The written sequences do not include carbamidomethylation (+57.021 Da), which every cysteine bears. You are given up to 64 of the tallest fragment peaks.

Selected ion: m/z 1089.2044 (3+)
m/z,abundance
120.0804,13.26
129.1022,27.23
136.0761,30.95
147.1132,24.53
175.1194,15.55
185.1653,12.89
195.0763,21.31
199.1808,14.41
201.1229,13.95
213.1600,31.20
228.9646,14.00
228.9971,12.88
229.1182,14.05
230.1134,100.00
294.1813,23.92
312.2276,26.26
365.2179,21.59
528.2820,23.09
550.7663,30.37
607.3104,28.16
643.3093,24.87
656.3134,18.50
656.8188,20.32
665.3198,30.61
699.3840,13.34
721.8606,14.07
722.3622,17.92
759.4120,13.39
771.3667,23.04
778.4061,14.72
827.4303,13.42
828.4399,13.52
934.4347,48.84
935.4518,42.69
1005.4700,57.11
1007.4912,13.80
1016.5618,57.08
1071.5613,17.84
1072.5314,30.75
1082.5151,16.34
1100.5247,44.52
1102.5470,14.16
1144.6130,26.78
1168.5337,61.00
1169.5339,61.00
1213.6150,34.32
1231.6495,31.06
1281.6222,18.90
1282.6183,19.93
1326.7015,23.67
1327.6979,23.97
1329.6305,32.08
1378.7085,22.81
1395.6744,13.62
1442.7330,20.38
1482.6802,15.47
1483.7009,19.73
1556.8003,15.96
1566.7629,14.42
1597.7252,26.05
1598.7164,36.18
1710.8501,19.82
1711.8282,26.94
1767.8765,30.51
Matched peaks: y1 +K at 147.11 | y2 +F at 294.18 | y3 +A at 365.22 | y4 +Y at 528.28 | y5 +D at 643.31 | y6 +Q at 771.37 | y7 +Y at 934.43 | y8 +A at 1005.47 | y9 +Y at 1168.53 | y10 +L at 1281.62 | y11 +N at 1395.67 | y12 +S at 1482.68 | y13 +D at 1597.73 | b11 at 1329.63 | b11 2+ at 665.32 | b12 +I at 1442.73 | b12 2+ at 721.86 | b13 2+ +L at 778.41 | y1-H2O at 129.10 | b9-NH3 at 1082.52 | b11-H2O 2+ at 656.31 | b11-NH3 2+ at 656.82 | immonium F at 120.08 | immonium Y at 136.08 | b12 2+ isotope at 722.36 | y9 isotope at 1169.53 | y10 isotope at 1282.62 | y13 isotope at 1598.72
Candidate sequences:
1. QPQFKEINNTEILIDSNLYAYQDYAFK (very high, 99%)
Mods: none; Molecular formula: C150H221N35O47; Calculated mass: 3264.5979 Da; Precursor error: -2.0 ppm; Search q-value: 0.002; Precursor neutral mass: 3264.591 Da; Cleavage: one end was not made by the enzyme; Order not fixed by the main ion series: Q1-E11

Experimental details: Recorded for this sample: organism: Metallosphaera javensis and Candidatus Micrarchaeota ARM-1; material: whole cells; treatment: co-culture with symbiont ARM-1. The digest was prepared with trypsin. Peptides were fragmented with HCD and the spectra were recorded on Orbitrap Exploris 480.